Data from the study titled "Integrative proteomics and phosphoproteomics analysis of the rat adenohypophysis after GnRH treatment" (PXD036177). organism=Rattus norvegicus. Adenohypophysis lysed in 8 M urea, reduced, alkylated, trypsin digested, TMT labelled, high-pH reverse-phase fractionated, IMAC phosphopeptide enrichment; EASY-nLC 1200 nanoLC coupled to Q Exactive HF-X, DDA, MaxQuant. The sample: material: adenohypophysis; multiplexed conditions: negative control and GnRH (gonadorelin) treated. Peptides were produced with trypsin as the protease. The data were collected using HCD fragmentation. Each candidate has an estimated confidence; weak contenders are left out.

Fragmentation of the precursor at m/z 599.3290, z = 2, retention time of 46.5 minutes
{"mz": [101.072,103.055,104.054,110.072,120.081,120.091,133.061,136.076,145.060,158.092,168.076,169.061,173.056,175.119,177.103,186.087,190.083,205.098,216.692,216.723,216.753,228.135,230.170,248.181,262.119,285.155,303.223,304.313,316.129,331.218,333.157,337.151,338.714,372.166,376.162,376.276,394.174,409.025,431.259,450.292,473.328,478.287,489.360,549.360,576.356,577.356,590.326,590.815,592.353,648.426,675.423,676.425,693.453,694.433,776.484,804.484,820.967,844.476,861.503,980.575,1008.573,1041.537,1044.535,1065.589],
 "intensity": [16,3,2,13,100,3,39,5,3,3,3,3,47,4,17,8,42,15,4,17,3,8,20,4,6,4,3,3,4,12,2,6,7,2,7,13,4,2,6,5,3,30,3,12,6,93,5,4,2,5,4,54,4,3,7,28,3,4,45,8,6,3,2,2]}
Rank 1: [TMT6plex]-TFVVQGFGN [99%]
PTMs: a TMT 6/10/11-plex tag on the N-terminus; Formula: C53[13C]4H85N12[15N]O15; Matched intensity: 83%; Bond coverage: 8 of 8; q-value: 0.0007; Organism: Rattus norvegicus; Precursor neutral mass: 1196.643 Da; Peptide ends: one end was not made by the enzyme; Residues the ladder does not order: none
Assigned peaks:
mz,ion
133.061,y1
190.083,y2
337.151,y3
394.174,y4
331.218,b1
478.287,b2
577.356,b3
676.425,b4
804.484,b5
861.503,b6
1008.573,b7
1065.589,b8
173.056,y2-NH3
376.162,y4-H2O
844.476,b6-NH3
303.223,a1
450.292,a2
549.360,a3
648.426,a4
776.484,a5
980.575,a7
590.326,precursor-H2O++
590.815,precursor-NH3++
158.092,int. QG-CO
177.103,int. GF-CO
186.087,int. QG
205.098,int. GF
228.135,int. VQ
262.119,int. GFG
285.155,int. VQG
333.157,int. QGF
101.072,Q immonium
120.081,F immonium
230.170,whole tag